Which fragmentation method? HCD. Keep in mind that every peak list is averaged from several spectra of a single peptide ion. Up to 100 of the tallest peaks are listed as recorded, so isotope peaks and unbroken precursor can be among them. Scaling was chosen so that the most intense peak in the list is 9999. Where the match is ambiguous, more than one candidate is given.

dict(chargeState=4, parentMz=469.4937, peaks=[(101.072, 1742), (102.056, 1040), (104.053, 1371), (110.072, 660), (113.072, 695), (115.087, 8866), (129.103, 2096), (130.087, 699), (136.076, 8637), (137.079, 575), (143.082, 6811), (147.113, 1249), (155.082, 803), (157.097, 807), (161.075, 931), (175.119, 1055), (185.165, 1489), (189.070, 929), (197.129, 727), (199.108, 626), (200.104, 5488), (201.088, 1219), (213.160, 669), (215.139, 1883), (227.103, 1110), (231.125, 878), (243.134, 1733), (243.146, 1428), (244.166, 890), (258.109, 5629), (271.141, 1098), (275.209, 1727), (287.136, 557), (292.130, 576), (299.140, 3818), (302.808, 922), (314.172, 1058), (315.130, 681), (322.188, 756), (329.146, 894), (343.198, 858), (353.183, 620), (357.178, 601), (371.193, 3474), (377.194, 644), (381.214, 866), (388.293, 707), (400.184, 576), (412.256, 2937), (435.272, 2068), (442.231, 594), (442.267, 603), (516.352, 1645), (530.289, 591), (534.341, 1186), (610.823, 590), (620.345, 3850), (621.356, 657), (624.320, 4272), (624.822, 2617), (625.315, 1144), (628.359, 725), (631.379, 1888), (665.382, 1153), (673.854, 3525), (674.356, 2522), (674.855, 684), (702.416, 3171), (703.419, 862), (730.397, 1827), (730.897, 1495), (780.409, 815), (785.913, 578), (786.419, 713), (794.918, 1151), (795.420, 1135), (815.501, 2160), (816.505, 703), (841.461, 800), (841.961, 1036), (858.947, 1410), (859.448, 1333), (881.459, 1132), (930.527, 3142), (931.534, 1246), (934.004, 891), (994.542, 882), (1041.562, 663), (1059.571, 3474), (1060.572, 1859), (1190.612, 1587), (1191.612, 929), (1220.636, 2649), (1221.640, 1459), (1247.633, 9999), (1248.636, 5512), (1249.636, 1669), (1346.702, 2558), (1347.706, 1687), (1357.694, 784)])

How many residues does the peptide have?
Residue count: 18.

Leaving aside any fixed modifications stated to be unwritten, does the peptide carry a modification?
Reportable modification: yes; oxidation on M9.

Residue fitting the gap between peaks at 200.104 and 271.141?
Difference 71.037, in line with alanine (A) (residue mass 71.037).

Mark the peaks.
147.113  y1
275.209  y2
388.293  y3
516.352  y4
631.379  y5
702.416  y6
815.501  y7
930.527  y8
1059.571  y9
530.289  y9++
143.082  b2
200.104  b3
271.141  b4
400.184  b5
129.103  y1-H2O
130.087  y1-NH3
343.198  y6-NH3++
1041.562  y9-H2O
115.087  a2
243.146  a4
258.109  int(GAE)
314.172  int(AEL)
315.130  int(ADQ)
329.146  int(AGAE)
357.178  int(DQI)
371.193  int(GAEL)
101.072  imm. Q
102.056  imm. E
104.053  imm. M
703.419  y6 iso1
816.505  y7 iso1
931.534  y8 iso1
1060.572  y9 iso1

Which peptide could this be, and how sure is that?
AAGAELVGM[+15.9949]EDLADQIKK
Estimated confidence: near certain, 99%

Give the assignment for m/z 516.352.
Peak at m/z 516.352, assigned y4: the last 4 residues (QIKK), charge 1+.

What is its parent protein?
Large ribosomal subunit protein uL1 (rplA, P0A7L0), residues 89 to 106.

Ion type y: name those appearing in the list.
y1, y2, y3, y4, y5, y6, y7, y8 and y9.

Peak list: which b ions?
b2, b3, b4 and b5.